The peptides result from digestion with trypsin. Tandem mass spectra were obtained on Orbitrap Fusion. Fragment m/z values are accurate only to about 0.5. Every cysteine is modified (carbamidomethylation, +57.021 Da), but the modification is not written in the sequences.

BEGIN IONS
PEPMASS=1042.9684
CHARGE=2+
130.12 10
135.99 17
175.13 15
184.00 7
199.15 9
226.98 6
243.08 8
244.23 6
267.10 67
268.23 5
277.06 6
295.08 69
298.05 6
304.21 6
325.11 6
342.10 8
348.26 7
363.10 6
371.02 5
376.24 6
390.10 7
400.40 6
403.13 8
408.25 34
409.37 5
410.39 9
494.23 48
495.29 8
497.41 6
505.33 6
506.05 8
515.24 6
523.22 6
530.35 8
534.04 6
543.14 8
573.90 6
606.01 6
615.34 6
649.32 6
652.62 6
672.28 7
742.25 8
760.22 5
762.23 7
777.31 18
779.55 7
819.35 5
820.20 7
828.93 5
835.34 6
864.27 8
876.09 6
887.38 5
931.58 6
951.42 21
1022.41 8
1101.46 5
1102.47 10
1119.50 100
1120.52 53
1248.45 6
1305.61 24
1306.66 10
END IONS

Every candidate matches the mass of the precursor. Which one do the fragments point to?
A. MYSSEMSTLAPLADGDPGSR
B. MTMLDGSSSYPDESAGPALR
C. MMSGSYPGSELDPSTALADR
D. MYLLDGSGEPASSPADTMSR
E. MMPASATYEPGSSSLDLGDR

Chosen: D (MYLLDGSGEPASSPADTMSR). The counts of b and y ions that match are 4 for A, 2 for B, 2 for C, 11 for D and 1 for E.

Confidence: 0.99
Ion assignments: y1 175.13 | y4 494.23 | y7 777.31 | y8 864.27 | y9 951.42 | y10 1022.41 | y11 1119.50 | y12 1248.45 | y13 1305.61 | b2 295.08 | b3 408.25 | y3-NH3 376.24 | y11-H2O 1101.46 | y11-NH3 1102.47 | b2-H2O 277.06 | b3-H2O 390.10 | b8-H2O 819.35 | a2 267.10 | Y immonium 135.99 | b3 isotope 409.37 | y4 isotope 495.29 | y11 isotope 1120.52 | y13 isotope 1306.66